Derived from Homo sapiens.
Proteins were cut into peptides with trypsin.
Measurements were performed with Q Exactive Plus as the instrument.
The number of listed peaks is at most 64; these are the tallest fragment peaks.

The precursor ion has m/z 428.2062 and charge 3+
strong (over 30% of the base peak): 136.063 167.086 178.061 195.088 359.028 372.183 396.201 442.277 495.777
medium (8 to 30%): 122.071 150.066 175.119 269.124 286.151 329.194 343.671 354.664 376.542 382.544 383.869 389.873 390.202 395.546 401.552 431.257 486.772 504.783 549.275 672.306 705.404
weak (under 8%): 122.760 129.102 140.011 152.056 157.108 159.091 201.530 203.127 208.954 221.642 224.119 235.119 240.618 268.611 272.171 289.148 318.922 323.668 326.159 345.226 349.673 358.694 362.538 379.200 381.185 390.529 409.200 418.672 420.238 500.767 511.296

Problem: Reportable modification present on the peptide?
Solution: Yes, this peptide has phosphorylation on S7.

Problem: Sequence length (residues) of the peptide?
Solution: 11 residues.

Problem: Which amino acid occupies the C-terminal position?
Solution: Arginine (R)

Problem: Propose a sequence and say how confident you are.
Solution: {"GHERPPS[+79.9663]PGLR": "very strong"}

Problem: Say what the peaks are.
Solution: y9-H3PO4 2+ (495.777) | y4 (442.277) | b2 (195.088) | b7-H3PO4 2+ (372.183) | y8-H3PO4 2+ (431.257) | y1 (175.119) | y7-H3PO4 (705.404) | precursor-H3PO4 3+ (395.546) | b5 2+ (289.148) | y10 3+ (409.200) | y5-H3PO4 (511.296) | b4 2+ (240.618) | y3 (345.226) | y4 2+ (221.642) | y1-H2O (157.108)